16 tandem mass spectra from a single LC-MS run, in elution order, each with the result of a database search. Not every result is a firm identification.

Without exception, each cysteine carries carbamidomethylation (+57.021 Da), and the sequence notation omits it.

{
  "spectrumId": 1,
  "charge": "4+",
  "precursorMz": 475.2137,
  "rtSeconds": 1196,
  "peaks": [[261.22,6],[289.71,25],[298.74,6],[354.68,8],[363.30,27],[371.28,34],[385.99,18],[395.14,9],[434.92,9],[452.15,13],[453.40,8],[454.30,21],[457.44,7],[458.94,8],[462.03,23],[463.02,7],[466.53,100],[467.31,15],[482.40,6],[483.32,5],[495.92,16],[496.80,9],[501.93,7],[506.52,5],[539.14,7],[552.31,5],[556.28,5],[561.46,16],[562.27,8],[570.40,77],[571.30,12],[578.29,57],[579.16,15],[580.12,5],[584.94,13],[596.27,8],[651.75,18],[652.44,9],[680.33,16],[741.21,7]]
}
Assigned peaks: 395.14 (y3); 452.15 (y4); 539.14 (y5); 482.40 (b4); 363.30 (b6(2+)); 570.40 (b10(2+)); 680.33 (b12(2+)); 741.21 (y7-H2O); 453.40 (b8-H2O(2+)); 651.75 (y12(2+) or b11(2+))
Peptide call: KSEHNEPTSEYGSGYGR
Reliability: 99%
Formula: C79H116N24O31
Calculated mass: 1896.8238 Da
Bonds covered: 6 of 16
Residues the ladder does not order: K1-H4, N5-E6, P7-E10, Y11-G12, Y15-R17

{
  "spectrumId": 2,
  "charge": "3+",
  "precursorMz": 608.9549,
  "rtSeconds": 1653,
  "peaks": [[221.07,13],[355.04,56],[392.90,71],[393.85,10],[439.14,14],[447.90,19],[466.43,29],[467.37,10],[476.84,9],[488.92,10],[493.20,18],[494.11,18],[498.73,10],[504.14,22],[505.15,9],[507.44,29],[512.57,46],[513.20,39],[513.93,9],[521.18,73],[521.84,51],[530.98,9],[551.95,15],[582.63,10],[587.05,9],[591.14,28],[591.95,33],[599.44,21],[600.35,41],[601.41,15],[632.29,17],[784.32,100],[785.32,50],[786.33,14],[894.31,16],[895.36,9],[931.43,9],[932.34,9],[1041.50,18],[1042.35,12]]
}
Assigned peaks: 600.35 (y6); 784.32 (y8); 392.90 (y8(2+)); 931.43 (y9); 355.04 (b7(2+)); 894.31 (b9); 447.90 (b9(2+)); 1041.50 (b10); 521.18 (b10(2+)); 466.43 (y9(2+) or b5); 601.41 (y6 13C); 785.32 (y8 13C); 895.36 (b9 13C); 1042.35 (b10 13C)
Peptide call: LTHGGENNAFPSPSPDGK
Reliability: 90%
Formula: C78H117N23O28
Calculated mass: 1823.8438 Da
Bonds covered: 4 of 17
Residues the ladder does not order: L1-N7, N8-A9, P11-S12, P13-K18

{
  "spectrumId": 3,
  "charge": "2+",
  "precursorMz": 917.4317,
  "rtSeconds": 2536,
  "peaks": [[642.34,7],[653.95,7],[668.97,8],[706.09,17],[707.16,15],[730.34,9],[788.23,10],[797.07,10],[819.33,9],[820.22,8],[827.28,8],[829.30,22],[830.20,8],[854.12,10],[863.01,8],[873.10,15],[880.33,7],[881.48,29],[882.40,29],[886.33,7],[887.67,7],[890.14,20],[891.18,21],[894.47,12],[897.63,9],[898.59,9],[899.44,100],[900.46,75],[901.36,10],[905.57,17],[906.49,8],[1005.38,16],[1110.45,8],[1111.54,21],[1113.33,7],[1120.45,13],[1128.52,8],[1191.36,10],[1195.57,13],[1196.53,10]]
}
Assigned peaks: 819.33 (y7); 1005.38 (y9); 1120.45 (y10); 1191.36 (y11); 797.07 (y14(2+)); 829.30 (b7); 886.33 (b8); 1128.52 (b10); 1110.45 (b10-H2O); 830.20 (b7 13C)
Peptide call: LQQCLADGELSEEDVK
Reliability: 90%
Formula: C75H124N20O31S
Calculated mass: 1832.8462 Da
Bonds covered: 7 of 15
Residues the ladder does not order: L1-Q2, Q3-L5, S11-K16

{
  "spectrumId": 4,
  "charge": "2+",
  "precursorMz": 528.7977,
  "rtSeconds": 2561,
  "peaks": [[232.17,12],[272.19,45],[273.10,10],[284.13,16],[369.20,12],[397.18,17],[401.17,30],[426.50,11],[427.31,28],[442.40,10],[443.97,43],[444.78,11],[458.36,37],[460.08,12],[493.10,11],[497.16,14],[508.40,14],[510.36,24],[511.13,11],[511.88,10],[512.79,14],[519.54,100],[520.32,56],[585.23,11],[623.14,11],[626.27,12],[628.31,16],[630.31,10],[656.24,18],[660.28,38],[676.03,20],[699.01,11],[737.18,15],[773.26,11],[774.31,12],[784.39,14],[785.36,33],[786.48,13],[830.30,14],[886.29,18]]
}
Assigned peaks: 272.19 (y2); 401.17 (y3); 660.28 (y5); 773.26 (y6); 886.29 (y7); 443.97 (y7(2+)); 284.13 (b3); 397.18 (b4); 656.24 (b6); 785.36 (b7); 369.20 (a4); 628.31 (a6); 519.54 (precursor-H2O(2+)); 786.48 (b7 13C)
Peptide call: AVLLQMEPR
Reliability: 99%
Formula: C46H81N13O13S
Calculated mass: 1055.5798 Da
Bonds covered: 5 of 8
Residues the ladder does not order: A1-V2, Q5-M6, P8-R9

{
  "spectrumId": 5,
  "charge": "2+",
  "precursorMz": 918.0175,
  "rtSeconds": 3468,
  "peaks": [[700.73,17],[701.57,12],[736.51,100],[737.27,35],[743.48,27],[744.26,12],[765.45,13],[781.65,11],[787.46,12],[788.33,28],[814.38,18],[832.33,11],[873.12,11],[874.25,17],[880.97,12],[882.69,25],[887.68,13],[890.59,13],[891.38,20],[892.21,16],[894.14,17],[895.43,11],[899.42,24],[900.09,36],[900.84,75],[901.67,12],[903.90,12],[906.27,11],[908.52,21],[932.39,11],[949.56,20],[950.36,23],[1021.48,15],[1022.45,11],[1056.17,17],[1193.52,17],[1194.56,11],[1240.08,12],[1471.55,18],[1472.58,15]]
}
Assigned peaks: 908.52 (y8); 1021.48 (y9); 1193.52 (y11); 814.38 (b8); 891.38 (y8-NH3); 1022.45 (y9 13C); 1194.56 (y11 13C)
Peptide call: KLLSSLGDLSQTQVFAK
Reliability: 60%

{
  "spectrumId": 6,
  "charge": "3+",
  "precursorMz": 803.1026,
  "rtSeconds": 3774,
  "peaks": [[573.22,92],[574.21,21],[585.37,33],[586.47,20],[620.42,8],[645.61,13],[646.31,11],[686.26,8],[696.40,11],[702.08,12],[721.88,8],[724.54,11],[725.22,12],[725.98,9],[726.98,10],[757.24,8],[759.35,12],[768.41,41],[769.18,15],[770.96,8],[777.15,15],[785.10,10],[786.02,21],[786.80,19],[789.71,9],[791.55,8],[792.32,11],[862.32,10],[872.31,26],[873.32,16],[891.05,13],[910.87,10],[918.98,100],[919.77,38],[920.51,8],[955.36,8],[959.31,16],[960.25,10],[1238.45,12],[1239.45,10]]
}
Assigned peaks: 573.22 (y5); 872.31 (y8); 959.31 (y9); 585.37 (y11(2+)); 726.98 (y14(2+)); 791.55 (y15(2+)); 955.36 (b9); 1238.45 (b12); 725.22 (b14(2+)); 768.41 (b15(2+)); 686.26 (y6-H2O); 757.24 (y7-H2O); 759.35 (b15-H2O(2+)); 574.21 (y5 13C); 873.32 (y8 13C); 960.25 (y9 13C); 1239.45 (b12 13C)
Peptide call: VVLISGKEEPDAPLSPAMDAVIR
Reliability: 90%
Formula: C106H179N27O34S
Calculated mass: 2406.2828 Da
Bonds covered: 6 of 22
Residues the ladder does not order: V1-E8, P10-A12, P13-L14, P16-M18, D19-R23

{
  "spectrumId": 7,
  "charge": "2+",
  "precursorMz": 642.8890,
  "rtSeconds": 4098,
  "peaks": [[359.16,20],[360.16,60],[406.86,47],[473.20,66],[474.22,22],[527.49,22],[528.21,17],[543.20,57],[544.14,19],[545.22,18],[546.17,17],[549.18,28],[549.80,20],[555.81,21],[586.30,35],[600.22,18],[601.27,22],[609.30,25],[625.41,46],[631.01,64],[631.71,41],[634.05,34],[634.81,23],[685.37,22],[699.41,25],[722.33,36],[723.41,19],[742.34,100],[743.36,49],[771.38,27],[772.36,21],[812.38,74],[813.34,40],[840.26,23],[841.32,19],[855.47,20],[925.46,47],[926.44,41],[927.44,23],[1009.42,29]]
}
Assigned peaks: 360.16 (y3); 473.20 (y4); 586.30 (y5); 685.37 (y6); 742.34 (y7); 855.47 (y8); 528.21 (y10(2+)); 359.16 (b3); 543.20 (b5); 600.22 (b6); 699.41 (b7); 812.38 (b8); 925.46 (b9); 634.05 (precursor-H2O(2+)); 474.22 (y4 13C); 544.14 (b5 13C); 743.36 (y7 13C); 813.34 (b8 13C)
Peptide call: VMQALGVLLNVK
Reliability: 99%
Formula: C58H105N15O15S
Calculated mass: 1283.7635 Da
Bonds covered: 8 of 11
Residues the ladder does not order: V1-M2, N10-K12

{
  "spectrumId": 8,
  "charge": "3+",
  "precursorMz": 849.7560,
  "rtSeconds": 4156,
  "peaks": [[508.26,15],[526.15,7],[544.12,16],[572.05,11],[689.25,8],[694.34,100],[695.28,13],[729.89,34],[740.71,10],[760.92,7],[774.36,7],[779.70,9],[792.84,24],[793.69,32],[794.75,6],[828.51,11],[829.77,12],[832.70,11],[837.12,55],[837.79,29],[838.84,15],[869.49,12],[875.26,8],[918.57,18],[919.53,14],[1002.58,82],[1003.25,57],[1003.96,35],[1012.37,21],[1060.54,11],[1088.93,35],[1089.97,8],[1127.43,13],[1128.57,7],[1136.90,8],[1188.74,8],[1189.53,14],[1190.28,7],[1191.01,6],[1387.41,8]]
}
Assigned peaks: 837.12 (y16(2+)); 918.57 (y17(2+)); 1002.58 (y19(2+)); 1088.93 (y21(2+)); 774.36 (y23(3+)); 1189.53 (y24(2+)); 1136.90 (b24(2+)); 694.34 (b9-H2O); 544.12 (b7 or b13(2+)); 779.70 (b17(2+) or y15-H2O(2+)); 695.28 (b9-H2O 13C)
Peptide call: GLGGSGDPAYPGGPLFNPLGFGKDEK
Reliability: 60%

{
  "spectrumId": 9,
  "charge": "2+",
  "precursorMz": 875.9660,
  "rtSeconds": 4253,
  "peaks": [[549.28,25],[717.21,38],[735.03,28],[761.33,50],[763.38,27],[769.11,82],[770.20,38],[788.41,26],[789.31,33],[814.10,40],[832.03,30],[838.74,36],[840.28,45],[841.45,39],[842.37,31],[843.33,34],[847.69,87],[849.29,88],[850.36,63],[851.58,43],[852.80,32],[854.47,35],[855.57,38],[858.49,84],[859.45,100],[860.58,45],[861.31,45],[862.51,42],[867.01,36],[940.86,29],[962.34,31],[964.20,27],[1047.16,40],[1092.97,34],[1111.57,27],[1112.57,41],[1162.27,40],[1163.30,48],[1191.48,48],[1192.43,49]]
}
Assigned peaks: 735.03 (y7); 849.29 (y8); 962.34 (y9); 1191.48 (y11); 763.38 (y14(2+)); 789.31 (b7); 867.01 (precursor-H2O(2+))
Peptide call: LISFVTQLNDSLTDGK
Reliability: 90%
Formula: C77H127N19O27
Calculated mass: 1749.9149 Da
Bonds covered: 5 of 15
Residues the ladder does not order: S3-V5, T6-Q7, D10-K16

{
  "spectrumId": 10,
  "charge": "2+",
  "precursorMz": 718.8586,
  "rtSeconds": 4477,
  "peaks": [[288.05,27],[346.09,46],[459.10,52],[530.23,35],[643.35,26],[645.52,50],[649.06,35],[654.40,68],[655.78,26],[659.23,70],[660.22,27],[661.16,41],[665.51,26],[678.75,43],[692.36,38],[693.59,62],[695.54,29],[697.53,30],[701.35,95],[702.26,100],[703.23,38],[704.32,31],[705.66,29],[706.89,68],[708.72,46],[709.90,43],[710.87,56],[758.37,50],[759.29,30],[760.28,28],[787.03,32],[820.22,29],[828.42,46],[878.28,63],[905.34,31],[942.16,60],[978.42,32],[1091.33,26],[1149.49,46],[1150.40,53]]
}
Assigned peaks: 346.09 (y3); 459.10 (y4); 530.23 (y5); 659.23 (y6); 758.37 (y7); 905.34 (y8); 1149.49 (y10); 288.05 (b2); 978.42 (b8); 1091.33 (b9); 661.16 (b5-H2O); 660.22 (y6 13C); 759.29 (y7 13C)
Peptide call: TWDEFVEALAQK
Reliability: 99%
Formula: C66H97N15O21
Calculated mass: 1435.6983 Da
Bonds covered: 7 of 11
Residues the ladder does not order: T1-W2, D3-E4, A10-K12

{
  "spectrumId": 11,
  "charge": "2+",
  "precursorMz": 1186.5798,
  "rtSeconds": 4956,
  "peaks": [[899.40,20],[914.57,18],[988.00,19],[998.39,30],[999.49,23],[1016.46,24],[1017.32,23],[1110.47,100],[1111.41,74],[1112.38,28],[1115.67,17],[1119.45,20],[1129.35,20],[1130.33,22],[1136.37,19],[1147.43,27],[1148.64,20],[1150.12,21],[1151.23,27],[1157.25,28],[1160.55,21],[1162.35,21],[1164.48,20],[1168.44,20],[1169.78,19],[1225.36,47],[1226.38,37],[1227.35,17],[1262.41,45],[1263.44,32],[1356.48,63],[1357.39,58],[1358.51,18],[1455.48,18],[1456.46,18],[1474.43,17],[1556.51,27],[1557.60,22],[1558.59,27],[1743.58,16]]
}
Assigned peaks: 1110.47 (y9); 1225.36 (y10); 1356.48 (y11); 1455.48 (y12); 1556.51 (y13); 1016.46 (b10); 1147.43 (b11); 1262.41 (b12); 899.40 (b9-H2O); 998.39 (b10-H2O); 1129.35 (b11-H2O); 1130.33 (b11-NH3); 999.49 (b10-H2O 13C); 1111.41 (y9 13C); 1226.38 (y10 13C); 1263.44 (b12 13C); 1357.39 (y11 13C); 1456.46 (y12 13C); 1557.60 (y13 13C)
Peptide call: GLLQFAGETVMDPYAQFEVEK
Reliability: 90%
Formula: C108H162N24O34S
Calculated mass: 2371.1406 Da
Bonds covered: 5 of 20
Residues the ladder does not order: G1-E8, P13-K21

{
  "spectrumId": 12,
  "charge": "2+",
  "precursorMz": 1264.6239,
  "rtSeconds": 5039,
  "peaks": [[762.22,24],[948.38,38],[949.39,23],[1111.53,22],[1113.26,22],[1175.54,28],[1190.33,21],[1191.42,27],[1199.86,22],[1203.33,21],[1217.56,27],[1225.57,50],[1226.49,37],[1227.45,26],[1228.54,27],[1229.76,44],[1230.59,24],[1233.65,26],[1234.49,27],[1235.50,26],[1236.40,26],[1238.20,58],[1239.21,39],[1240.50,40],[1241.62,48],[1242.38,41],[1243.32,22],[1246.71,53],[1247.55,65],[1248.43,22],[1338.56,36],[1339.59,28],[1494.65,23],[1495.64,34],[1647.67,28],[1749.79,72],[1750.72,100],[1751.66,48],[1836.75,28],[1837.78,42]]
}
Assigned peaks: 948.38 (y9); 1111.53 (y10); 1225.57 (y11); 1338.56 (y12); 1494.65 (y14); 1749.79 (y17); 1836.75 (y18); 1190.33 (b12); 762.22 (b7-NH3); 949.39 (y9 13C); 1226.49 (y11 13C); 1339.59 (y12 13C)
Peptide call: FGNIEMSPSAGVLNYGQGLFEGLK
Reliability: 90%
Formula: C114H174N28O35S
Calculated mass: 2527.2417 Da
Bonds covered: 7 of 23
Residues the ladder does not order: F1-M6, P8-A10, G11-V12, G16-K24

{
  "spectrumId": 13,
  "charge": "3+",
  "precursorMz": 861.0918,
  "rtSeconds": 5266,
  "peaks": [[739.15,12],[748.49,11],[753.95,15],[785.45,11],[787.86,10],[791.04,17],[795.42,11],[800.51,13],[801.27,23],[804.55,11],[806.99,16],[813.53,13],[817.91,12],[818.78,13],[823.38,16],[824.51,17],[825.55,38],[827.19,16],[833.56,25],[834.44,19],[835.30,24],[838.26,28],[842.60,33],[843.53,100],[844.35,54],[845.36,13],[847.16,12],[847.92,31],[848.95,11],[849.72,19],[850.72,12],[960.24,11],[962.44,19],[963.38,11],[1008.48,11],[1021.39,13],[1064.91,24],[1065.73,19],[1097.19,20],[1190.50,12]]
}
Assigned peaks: 962.44 (y8); 1190.50 (y10); 843.53 (y15(2+)); 753.95 (b14(2+)); 1097.19 (b20(2+)); 963.38 (y8 13C)
Peptide call: VYDNGSIFDPAVLDLTDEDLLEK
Reliability: 60%

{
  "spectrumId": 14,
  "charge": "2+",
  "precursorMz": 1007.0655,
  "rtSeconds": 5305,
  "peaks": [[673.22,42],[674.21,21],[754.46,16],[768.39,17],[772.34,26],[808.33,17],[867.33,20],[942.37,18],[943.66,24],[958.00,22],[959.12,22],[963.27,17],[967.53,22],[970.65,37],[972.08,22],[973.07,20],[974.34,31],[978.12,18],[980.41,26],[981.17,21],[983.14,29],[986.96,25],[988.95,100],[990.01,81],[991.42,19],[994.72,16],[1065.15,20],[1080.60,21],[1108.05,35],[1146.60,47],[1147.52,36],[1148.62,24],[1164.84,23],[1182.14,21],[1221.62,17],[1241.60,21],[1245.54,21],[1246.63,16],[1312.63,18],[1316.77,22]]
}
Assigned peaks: 673.22 (y6); 772.34 (y7); 942.37 (y9); 1146.60 (y11); 1245.54 (y12); 1316.77 (y13); 808.33 (y16(2+)); 768.39 (b8); 867.33 (b9); 1241.60 (b13); 754.46 (y7-H2O); 674.21 (y6 13C); 1147.52 (y11 13C); 1246.63 (y12 13C)
Peptide call: AVLNPMAAVFGGIVGQEVIK
Reliability: 90%
Formula: C92H153N23O25S
Calculated mass: 2012.1129 Da
Bonds covered: 7 of 19
Residues the ladder does not order: A1-N4, P5-A7, F10-G11, G12-I13, G15-K20

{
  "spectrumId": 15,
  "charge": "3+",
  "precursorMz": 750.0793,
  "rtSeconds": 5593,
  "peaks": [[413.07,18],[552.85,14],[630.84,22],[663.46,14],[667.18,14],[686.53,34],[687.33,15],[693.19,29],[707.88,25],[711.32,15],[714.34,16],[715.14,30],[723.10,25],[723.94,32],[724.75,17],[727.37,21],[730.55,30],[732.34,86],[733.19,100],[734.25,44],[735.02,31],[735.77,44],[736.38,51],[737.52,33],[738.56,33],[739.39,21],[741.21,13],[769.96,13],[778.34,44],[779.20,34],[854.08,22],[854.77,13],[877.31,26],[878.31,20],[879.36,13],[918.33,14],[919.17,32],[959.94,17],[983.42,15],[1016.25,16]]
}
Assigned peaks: 778.34 (y7); 877.31 (y8); 552.85 (y10(2+)); 769.96 (y14(2+)); 918.33 (y17(2+)); 983.42 (y18(2+)); 413.07 (b4); 686.53 (b13(2+)); 736.38 (b14(2+)); 1016.25 (b19(2+))
Peptide call: GLIEPISSTFVNLVNADFIAK
Reliability: 90%
Formula: C104H166N24O31
Calculated mass: 2247.2151 Da
Bonds covered: 7 of 20
Residues the ladder does not order: G1-I3, P5-S7, S8-V11, N12-L13, N15-I19, A20-K21

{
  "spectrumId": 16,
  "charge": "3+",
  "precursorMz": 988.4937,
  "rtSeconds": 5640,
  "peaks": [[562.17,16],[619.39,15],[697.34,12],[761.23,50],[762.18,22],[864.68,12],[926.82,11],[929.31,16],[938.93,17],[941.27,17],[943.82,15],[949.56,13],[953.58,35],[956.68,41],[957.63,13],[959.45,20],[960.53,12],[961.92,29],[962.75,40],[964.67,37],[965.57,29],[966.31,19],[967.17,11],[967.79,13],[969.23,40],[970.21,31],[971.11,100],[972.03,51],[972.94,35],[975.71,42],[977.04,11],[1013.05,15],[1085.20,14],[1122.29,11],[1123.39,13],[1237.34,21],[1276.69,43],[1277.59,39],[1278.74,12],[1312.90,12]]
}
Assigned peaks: 761.23 (y7); 1122.29 (y10); 1237.34 (y11); 619.39 (y11(2+)); 864.68 (y15(2+)); 1085.20 (y18(2+)); 1276.69 (y22(2+)); 697.34 (b7); 941.27 (b9); 929.31 (y16-H2O(2+)); 762.18 (y7 13C)
Peptide call: NLLAPSTPFFFNTLYDPYTPGADFVR
Reliability: 90%
Formula: C142H199N31O39
Calculated mass: 2962.4541 Da
Bonds covered: 8 of 25
Residues the ladder does not order: N1-A4, P5-T7, N12-Y15, P17-T19, P20-R26

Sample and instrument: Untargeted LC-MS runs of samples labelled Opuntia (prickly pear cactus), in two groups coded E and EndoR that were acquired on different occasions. The proteins were cleaved with trypsin. MS2 fragmentation method: CID. Fragment tolerance: 0.5 m/z.